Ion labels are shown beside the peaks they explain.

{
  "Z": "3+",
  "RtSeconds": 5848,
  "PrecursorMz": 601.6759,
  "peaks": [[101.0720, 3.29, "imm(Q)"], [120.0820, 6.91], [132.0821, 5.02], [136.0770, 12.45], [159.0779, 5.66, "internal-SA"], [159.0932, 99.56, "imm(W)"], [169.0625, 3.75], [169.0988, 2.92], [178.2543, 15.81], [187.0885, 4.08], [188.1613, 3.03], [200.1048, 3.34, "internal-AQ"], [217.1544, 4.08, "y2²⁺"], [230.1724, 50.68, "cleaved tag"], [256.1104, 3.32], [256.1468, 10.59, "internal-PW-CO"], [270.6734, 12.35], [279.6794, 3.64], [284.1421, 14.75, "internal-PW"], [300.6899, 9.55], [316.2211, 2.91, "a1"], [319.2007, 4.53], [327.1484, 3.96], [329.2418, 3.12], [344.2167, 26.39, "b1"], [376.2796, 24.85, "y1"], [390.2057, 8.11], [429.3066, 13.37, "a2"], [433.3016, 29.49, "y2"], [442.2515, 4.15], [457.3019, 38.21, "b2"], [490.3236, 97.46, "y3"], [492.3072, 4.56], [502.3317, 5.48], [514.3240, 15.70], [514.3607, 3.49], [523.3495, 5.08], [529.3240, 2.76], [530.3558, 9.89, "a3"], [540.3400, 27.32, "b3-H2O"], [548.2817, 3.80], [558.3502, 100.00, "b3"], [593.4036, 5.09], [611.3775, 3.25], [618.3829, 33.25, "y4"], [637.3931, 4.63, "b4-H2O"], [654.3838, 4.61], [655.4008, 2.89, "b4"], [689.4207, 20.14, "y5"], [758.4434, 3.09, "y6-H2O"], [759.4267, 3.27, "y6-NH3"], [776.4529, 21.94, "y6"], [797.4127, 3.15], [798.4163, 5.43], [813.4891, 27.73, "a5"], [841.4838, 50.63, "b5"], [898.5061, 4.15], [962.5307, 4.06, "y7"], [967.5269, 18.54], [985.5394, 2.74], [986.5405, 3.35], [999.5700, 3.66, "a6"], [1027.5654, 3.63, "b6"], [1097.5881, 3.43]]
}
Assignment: (+229.16)-NLTPWWSAQGGK(+229.16)
Est. probability: 0.99
Lower-ranked matches: none in contention
Formula: C78[13C]8H129N19[15N]2O21; Precursor error: +9.8 ppm; Matched intensity: 79%; Backbone bonds with an ion: 11 of 11; From protein: Extracellular solute-binding protein family 1 (Dhaf_4723, B8FYW6); Protein positions: 185-196; Measured neutral mass: 1802.006 Da; Order taken from the database: none

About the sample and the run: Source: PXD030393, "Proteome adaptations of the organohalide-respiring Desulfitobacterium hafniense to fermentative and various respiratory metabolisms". Taxon: Desulfitobacterium hafniense DCB-2. Recorded for this sample: strain: DCB-2; material: cells; extract: OFF-Gel peptide fraction; fraction: 12. Protein cleavage by trypsin. Spectra were recorded on Orbitrap Fusion Lumos using HCD fragmentation.